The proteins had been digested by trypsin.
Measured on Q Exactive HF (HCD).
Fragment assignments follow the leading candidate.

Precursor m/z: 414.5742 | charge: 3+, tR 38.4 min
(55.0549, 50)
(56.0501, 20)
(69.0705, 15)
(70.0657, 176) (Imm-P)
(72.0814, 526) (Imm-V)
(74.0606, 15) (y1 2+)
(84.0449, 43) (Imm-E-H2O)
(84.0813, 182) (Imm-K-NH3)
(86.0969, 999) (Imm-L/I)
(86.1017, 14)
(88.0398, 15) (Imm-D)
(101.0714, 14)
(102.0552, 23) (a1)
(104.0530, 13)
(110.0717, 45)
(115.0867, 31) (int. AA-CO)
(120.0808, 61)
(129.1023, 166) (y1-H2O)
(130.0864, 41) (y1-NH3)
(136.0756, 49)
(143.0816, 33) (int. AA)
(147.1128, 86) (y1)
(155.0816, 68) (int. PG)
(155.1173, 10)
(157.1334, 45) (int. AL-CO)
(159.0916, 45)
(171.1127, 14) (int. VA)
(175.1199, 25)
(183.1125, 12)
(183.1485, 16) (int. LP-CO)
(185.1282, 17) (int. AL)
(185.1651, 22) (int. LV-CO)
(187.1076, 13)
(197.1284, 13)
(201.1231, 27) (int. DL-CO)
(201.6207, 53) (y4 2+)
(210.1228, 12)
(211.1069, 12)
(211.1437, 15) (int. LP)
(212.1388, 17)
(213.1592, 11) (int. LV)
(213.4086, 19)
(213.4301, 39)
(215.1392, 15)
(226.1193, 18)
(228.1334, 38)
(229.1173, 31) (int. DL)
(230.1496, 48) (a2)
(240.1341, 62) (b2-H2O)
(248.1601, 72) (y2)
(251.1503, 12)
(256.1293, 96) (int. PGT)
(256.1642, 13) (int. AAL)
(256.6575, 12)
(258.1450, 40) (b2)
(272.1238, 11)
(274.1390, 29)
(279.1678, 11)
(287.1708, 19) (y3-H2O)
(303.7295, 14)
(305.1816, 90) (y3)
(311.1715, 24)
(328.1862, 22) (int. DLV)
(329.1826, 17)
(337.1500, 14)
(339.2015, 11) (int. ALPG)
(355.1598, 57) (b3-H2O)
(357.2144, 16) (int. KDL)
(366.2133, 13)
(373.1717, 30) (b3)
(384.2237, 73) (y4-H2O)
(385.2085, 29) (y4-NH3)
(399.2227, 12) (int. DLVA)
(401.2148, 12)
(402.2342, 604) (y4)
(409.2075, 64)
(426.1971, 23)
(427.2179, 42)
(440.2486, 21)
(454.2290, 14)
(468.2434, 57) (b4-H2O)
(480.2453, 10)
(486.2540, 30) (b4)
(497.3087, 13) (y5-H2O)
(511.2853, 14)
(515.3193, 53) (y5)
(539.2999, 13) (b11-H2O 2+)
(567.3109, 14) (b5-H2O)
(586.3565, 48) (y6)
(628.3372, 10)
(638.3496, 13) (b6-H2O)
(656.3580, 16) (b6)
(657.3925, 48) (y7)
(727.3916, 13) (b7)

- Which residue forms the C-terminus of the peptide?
  Lysine, K.

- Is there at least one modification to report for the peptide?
  No, nothing to report.

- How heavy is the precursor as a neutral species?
  The expression (m/z − 1.00728) × 3 evaluates to 1240.701 Da.

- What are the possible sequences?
  EKDLVAALPGTK
Estimated probability: 99%

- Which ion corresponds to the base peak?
  m/z 86.0969 is identified as Imm-L/I, representing the immonium ion of leucine or isoleucine.

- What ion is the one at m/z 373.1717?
  The identity of the m/z 373.1717 peak is b3: the first 3 residues (EKD), charge 1+.